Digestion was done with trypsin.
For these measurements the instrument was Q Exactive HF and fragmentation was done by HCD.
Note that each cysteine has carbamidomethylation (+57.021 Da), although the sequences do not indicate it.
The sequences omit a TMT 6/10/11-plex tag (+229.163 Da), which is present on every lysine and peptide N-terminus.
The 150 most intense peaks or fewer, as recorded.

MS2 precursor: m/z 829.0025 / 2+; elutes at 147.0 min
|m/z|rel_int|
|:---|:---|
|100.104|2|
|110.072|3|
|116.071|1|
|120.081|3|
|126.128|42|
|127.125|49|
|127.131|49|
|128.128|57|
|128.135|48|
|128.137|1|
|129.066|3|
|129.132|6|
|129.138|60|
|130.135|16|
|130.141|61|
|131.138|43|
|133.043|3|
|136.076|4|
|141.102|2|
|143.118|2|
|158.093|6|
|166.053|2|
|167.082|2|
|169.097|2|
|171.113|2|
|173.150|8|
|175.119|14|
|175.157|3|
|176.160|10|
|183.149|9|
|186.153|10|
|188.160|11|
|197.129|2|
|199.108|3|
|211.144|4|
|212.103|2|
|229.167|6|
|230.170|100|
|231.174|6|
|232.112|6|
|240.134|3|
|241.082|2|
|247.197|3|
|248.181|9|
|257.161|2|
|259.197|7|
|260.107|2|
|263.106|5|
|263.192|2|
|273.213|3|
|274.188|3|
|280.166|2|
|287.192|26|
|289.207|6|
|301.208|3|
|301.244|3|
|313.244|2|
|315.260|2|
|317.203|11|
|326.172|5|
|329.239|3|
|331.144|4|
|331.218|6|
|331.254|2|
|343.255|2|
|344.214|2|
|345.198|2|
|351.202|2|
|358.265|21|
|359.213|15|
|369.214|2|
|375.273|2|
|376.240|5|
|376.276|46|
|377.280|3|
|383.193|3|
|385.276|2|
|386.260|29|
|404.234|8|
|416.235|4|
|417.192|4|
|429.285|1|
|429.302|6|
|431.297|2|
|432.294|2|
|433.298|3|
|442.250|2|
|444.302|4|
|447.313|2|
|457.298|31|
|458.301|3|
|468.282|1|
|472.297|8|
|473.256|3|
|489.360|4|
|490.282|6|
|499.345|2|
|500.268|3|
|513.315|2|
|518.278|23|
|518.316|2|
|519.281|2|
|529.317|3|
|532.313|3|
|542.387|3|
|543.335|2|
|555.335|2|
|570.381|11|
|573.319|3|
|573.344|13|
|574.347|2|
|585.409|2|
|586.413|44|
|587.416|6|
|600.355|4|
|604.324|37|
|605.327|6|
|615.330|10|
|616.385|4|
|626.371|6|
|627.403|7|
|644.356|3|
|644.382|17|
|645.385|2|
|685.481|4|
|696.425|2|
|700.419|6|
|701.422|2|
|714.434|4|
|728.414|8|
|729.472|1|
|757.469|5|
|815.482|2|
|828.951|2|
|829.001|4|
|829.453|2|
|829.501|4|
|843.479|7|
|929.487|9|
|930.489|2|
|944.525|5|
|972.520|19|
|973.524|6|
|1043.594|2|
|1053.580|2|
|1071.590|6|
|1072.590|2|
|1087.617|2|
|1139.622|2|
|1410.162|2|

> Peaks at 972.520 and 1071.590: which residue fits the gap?
Gap: 99.070 | Match: valine (V) | Residue mass: 99.068

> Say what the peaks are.
y1 at 376.276, y2 at 489.360, y3 at 586.413, y4 at 685.481, y8 at 1087.617, b1 at 287.192, b2 at 386.260, b3 at 457.298, b4 at 570.381, b5 at 627.403, b6 at 714.434, b7 at 843.479, b8 at 972.520, b9 at 1071.590, b6-H2O at 696.425, b9-H2O at 1053.580, a1 at 259.197, a2 at 358.265, a3 at 429.302, a4 at 542.387, a7 at 815.482, a8 at 944.525, a9 at 1043.594, p^2+ at 829.001, internal EVP at 326.172, tag ion at 230.170, reporter ion at 126.128, reporter ion at 127.125, reporter ion at 127.131, reporter ion at 128.128, reporter ion at 128.135, reporter ion at 128.137, reporter ion at 129.132, reporter ion at 129.138, reporter ion at 130.135, reporter ion at 130.141, reporter ion at 131.138, tag ion isotope at 231.174, y1 isotope at 377.280, b3 isotope at 458.301, y3 isotope at 587.416, p^2+ isotope at 829.501, b8 isotope at 973.524, b9 isotope at 1072.590

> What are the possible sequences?
GVALGSEEVPIK, almost certain, 99%

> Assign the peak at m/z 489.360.
m/z 489.360 is y2: the last 2 residues (IK), charge 1+.